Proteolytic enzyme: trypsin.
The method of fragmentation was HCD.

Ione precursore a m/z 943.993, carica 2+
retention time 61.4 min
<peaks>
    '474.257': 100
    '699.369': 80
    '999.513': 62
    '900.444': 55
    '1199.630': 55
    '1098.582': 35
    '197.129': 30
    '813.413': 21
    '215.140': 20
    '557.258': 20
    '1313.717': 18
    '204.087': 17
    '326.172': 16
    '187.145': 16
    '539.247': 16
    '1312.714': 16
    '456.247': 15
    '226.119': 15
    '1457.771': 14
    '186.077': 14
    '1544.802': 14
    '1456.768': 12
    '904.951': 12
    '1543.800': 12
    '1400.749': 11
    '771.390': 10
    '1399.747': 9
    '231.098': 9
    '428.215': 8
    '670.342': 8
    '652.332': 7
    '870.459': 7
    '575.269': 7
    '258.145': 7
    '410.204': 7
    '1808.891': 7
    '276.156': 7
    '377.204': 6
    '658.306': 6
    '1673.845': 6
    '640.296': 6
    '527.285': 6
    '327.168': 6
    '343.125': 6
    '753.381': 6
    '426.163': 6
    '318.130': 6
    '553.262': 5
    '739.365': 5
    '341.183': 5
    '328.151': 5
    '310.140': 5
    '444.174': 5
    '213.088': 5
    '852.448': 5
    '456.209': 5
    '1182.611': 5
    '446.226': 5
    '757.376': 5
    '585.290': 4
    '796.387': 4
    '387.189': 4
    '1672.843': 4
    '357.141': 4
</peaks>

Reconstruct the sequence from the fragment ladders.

The precursor ion at m/z 943.993 carries charge 2+, so its neutral mass is 1885.971 Da.

y series | from C-terminus | start H2O + H+ (19.018):
y2 276.156: +257.138 = possibly E + K, or R + T (order not shown)
y3 377.204: +101.048 = T
y4 474.257: +97.053 = P
y6 699.369: +225.112 = possibly P + Q (order not shown)
y7 813.413: +114.044 = N
y8 900.444: +87.031 = S
y9 999.513: +99.069 = V
y10 1098.582: +99.069 = V
y11 1199.630: +101.048 = T
y12 1312.714: +113.084 = L/I
y13 1399.747: +87.033 = S
y14 1456.768: +57.021 = G
y15 1543.800: +87.032 = S
y16 1672.843: +129.043 = E
From the final y ion to the full peptide (MH+): 214.14 = possibly L/I + T (order not shown)

Reading the b ions from the N-terminus, with a proton (1.007) as the start:
b2 215.140: +214.133 = possibly L/I + T (order not shown)
b? 575.269: +360.129 = a gap that this step does not resolve

Putting the steps together: [gap 214.133]ESGSLTVVSN[gap 225.112]PT[gap 257.138]. This is not a full sequence. I and L are not distinguished.

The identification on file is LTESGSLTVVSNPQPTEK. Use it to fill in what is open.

LT accounts for the 214.133 gap (calc. 214.132).
PQ accounts for the 225.112 gap (calc. 225.111).
EK accounts for the 257.138 gap (calc. 257.138).
The whole peptide comes to 1885.963 Da, against 1885.971 measured.

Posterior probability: 99%
Assignments: 187.15 [a2]; 197.13 [b2-H2O]; 213.09 [int TE-H2O]; 215.14 [b2]; 226.12 [int PQ]; 231.10 [int TE]; 258.15 [y2-H2O]; 276.16 [y2]; 310.14 [int PTE-H2O]; 318.13 [int TES]; 326.17 [b3-H2O]; 327.17 [int QPT]; 328.15 [int PTE]; 377.20 [y3]; 456.21 [int QPTE]; 456.25 [y4-H2O]; 474.26 [y4]; 553.26 [int PQPTE]; 557.26 [b6-H2O]; 575.27 [b6]; 585.29 [y5-NH3]; 670.34 [b7-H2O]; 699.37 [y6]; 771.39 [b8-H2O]; 796.39 [y7-NH3]; 813.41 [y7]; 870.46 [b9-H2O]; 900.44 [y8]; 999.51 [y9]; 1098.58 [y10]; 1182.61 [y11-NH3]; 1199.63 [y11]; 1312.71 [y12]; 1313.72 [y12 isotope]; 1399.75 [y13]; 1400.75 [y13 isotope]; 1456.77 [y14]; 1457.77 [y14 isotope]; 1543.80 [y15]; 1544.80 [y15 isotope]; 1672.84 [y16]; 1673.85 [y16 isotope]